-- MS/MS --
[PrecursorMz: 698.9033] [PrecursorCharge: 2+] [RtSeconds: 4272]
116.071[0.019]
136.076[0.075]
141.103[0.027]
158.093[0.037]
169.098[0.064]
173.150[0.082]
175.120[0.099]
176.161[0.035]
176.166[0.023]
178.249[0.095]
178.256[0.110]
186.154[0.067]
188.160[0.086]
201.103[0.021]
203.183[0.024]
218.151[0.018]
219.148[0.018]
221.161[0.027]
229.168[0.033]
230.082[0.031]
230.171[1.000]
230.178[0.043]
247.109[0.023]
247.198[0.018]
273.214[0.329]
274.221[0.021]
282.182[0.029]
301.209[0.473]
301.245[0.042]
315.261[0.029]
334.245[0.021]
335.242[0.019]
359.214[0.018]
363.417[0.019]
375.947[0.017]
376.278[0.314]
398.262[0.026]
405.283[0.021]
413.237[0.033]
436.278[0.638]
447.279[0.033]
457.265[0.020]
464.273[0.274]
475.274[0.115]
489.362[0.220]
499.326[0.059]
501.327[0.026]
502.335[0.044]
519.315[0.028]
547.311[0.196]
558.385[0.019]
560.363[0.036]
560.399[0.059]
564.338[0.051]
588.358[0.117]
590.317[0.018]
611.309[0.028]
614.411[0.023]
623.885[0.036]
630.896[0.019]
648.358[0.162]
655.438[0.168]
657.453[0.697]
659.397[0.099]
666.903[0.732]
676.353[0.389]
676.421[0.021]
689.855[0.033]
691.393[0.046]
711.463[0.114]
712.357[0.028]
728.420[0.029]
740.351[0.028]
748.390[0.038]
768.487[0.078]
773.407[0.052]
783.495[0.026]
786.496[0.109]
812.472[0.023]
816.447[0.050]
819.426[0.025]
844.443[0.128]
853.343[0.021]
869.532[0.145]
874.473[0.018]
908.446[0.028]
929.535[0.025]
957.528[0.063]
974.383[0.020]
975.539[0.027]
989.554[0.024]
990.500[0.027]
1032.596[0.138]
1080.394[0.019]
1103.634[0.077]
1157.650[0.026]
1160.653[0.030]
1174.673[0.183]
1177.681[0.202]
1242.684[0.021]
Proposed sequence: (tmt)-AYM(ox)EPALK(tmt) (confidence 99%)
Modified residues: a TMT 6/10/11-plex tag on the N-terminus, oxidation on M3 and a TMT 6/10/11-plex tag on K8 | Chemical formula: C58[13C]8H107N11[15N]2O17S | Theoretical neutral mass: 1395.7838 Da | Error: +5.9 ppm | Matched intensity: 64%
Ion assignments: whole tag at 230.171; precursor-CH4SO^2 at 666.903; y4 at 657.453; a2 at 436.278; b1 at 301.209; b4-CH4SO at 676.353; a1 at 273.214; y1 at 376.278; b2 at 464.273; y2 at 489.362; b3-CH4SO at 547.311; y6-CH4SO at 869.532; y7-CH4SO at 1032.596; b6-CH4SO at 844.443; y5 at 786.496; y5-H2O at 768.487; Y immonium at 136.076; b7-CH4SO at 957.528; y3 at 560.399; b5-CH4SO at 773.407; internal PAL at 282.182; a4 at 712.357; b3 at 611.309; b6 at 908.446; b4 at 740.351

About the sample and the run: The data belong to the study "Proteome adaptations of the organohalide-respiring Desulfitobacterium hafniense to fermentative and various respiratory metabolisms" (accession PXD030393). Sample from Desulfitobacterium hafniense DCB-2. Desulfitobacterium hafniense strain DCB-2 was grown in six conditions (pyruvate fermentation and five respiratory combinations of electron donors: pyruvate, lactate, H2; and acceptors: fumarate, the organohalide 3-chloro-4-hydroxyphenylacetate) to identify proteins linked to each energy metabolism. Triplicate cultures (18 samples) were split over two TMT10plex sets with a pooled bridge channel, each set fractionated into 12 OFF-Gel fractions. Sample details: strain: DCB-2; material: cells; extract: OFF-Gel peptide fraction; fraction: 07. Digestion: trypsin. Instrument and fragmentation method: Orbitrap Fusion Lumos, HCD.